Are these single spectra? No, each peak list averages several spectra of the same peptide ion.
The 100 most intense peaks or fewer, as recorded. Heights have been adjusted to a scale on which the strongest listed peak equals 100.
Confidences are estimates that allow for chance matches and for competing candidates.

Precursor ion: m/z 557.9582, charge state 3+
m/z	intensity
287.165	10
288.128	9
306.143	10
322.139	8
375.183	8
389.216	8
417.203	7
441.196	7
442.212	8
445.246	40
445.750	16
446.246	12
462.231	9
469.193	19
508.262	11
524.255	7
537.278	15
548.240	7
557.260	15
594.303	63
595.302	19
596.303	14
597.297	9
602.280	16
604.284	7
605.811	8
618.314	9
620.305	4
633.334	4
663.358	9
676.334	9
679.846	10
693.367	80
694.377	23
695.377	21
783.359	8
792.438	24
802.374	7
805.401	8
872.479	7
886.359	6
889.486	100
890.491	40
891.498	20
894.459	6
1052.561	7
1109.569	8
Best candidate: SGGLFTGYPVVGPQHR
Match confidence: 0.99
Modifications: none | Elemental formula: C76H114N22O21 | Calculated monoisotopic mass: 1670.8529 Da | Matched intensity: 78% | Backbone bonds with an ion: 8 of 15
Peak assignments:
- y4+, 537.28
- y5+, 594.30
- y6+, 693.37
- y7+, 792.44
- y8+, 889.49
- y8++, 445.25
- y9+, 1052.56
- y10+, 1109.57
- y11++, 605.81
- b5+, 462.23
- b7+, 620.31
- b8+, 783.36
- y6-NH3+, 676.33
- y8-NH3+, 872.48
- y11-NH3++, 597.30
- b7-H2O+, 602.28
- int(FTG-H2O), 288.13
- int(FTG), 306.14
- int(TGY), 322.14
- int(GYPV), 417.20
- y8++ isotope, 445.75
- y8++ 2nd isotope, 446.25
- y5+ isotope, 595.30
- y5+ 2nd isotope, 596.30
- y6+ isotope, 694.38
- y6+ 2nd isotope, 695.38
- y8+ isotope, 890.49
- y8+ 2nd isotope, 891.50

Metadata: The sample was obtained from Zea mays. Precursor fragmentation: CID.